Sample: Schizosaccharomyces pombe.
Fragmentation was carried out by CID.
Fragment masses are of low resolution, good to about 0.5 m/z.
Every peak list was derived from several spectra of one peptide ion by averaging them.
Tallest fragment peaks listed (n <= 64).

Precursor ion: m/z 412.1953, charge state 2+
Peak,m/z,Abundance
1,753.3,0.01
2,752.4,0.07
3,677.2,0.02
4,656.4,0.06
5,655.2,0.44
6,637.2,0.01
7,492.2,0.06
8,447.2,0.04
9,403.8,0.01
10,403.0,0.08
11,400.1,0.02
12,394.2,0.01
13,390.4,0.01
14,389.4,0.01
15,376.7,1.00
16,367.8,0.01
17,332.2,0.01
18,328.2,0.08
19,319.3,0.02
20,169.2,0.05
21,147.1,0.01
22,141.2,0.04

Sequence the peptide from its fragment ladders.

A precursor at m/z 412.1953 with charge 2+ means a neutral mass of 822.376 Da.

y fragments, read from the C-terminus, starting with one water and one proton (19.018):
y1 147.1: +128.1 = K/Q
y ion 492.2: +345.1 = residues left unassigned
y ion 655.2: +163.0 = Y
y ion 752.4: +97.2 = P
The last y ion falls 71.0 short of MH+, which corresponds to A

In the b series, reading runs from the N-terminus and begins at a proton (1.007):
b2 169.2: +168.2 = possibly A + P
b3 332.2: +163.0 = Y
b4 447.2: +115.0 = D
b6 677.2: +230.0 = possibly D + D, or E + T, or M + V
How far from the last b ion to MH+ minus water? 128.2 = K/Q

These singly charged ions give only part of the sequence: APYD{230.0}(K/Q).

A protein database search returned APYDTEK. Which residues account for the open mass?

230.0 = TE (calculated 230.090)
Peptide mass: 822.376 Da (calculated).

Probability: 99%
Identified fragments:
147.1 y1
492.2 y4
655.2 y5
328.2 y5 2+
752.4 y6
376.7 y6 2+
169.2 b2
332.2 b3
447.2 b4
677.2 b6
141.2 a2
753.3 y6 M+1